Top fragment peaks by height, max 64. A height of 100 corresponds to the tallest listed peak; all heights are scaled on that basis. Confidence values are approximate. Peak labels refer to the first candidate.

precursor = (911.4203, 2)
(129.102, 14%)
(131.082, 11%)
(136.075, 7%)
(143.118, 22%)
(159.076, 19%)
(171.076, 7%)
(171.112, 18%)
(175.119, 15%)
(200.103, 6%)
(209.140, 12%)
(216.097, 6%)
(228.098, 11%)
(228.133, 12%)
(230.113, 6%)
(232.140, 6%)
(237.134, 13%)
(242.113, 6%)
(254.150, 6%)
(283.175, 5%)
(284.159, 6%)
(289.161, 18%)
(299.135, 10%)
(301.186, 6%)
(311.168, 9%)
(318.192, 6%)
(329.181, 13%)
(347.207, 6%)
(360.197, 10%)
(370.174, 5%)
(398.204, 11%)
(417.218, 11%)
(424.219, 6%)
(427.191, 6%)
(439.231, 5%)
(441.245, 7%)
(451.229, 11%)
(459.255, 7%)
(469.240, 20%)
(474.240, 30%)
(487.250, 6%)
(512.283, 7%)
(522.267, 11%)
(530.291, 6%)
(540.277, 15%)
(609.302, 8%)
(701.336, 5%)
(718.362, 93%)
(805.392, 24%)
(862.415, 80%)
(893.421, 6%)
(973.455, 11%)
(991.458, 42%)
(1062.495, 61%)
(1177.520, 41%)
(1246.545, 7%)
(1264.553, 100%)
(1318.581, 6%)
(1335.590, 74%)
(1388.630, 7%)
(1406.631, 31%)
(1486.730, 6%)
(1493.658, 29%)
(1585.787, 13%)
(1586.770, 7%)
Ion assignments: internal GT-CO at 131.082, a2 at 143.118, internal GT at 159.076, b2 at 171.112, y1 at 175.119, b3 at 228.133, internal SAA at 230.113, y2 at 232.140, internal GSP at 242.113, y3 at 289.161, a4 at 301.186, b4-H2O at 311.168, b4 at 329.181, y4 at 360.197, b5-H2O at 398.204, y5 at 417.218, a6 at 459.255, b6-H2O at 469.240, y6 at 474.240, b6 at 487.250, b7-H2O at 540.277, y8-NH3 at 701.336, y8 at 718.362, y9 at 805.392, y10 at 862.415, y11-H2O at 973.455, y11 at 991.458, y12 at 1062.495, y13 at 1177.520, y14-H2O at 1246.545, y14 at 1264.553, y15 at 1335.590, y16 at 1406.631, y17 at 1493.658
Candidate: GLGTSAASDAEGSPFGGAGGR (prob. 99%)
PTMs: none
Formula: C74H116N24O30
Precursor mass error: -1.6 ppm
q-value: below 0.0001
Protein match: Molecular chaperone DnaJ (PTTT1_LOCUS7424, A0A8J9S3G5)
Position in protein: 139-159
Taxon: Phaeodactylum tricornutum
Neutral mass: 1820.826 Da

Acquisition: Origin (species): Phaeodactylum tricornutum. Recorded for this sample: material: cells. The proteins were cleaved with trypsin. Measured on Q Exactive Plus.